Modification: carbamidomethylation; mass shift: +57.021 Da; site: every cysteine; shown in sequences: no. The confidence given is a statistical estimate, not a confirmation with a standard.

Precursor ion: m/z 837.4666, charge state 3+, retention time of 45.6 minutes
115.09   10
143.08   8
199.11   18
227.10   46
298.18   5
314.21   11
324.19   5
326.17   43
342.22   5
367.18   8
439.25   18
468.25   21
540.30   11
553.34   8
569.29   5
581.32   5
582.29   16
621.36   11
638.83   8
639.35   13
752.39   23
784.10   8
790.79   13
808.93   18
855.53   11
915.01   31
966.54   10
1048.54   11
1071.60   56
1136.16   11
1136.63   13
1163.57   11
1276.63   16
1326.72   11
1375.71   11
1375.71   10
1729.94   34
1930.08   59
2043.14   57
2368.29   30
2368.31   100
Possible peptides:
* AAPEVLTVLLQVLDDGRITSSQGK: secure
Formula: C109H188N30O37 | Calculated monoisotopic mass: 2509.3752 Da | Share of listed intensity explained: 76% | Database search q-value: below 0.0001 | Neutral mass: 2509.378 Da
What each peak is:
115.09 → a2
143.08 → b2
199.11 → internal-PE-CO
227.10 → internal-PE
314.21 → internal-VLT
326.17 → internal-PEV
468.25 → b5
540.30 → internal-PEVLT
581.32 → b6
582.29 → y11^2
638.83 → y12^2
752.39 → y14^2
808.93 → y15^2
915.01 → y17^2
1048.54 → y10
1071.60 → y20^2
1163.57 → y11
1276.63 → y12
1375.71 → y13
1729.94 → y16
1930.08 → y18
2043.14 → y19
2368.31 → y22

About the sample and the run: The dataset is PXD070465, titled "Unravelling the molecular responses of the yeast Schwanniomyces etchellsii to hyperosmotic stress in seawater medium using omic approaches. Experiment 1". Recorded for this sample: organism: Schwanniomyces etchellsii; strain: CECT 11406; material: yeast cells. Enzyme used for proteolysis: trypsin. The mass spectrometer used for acquisition was TripleTOF 6600+.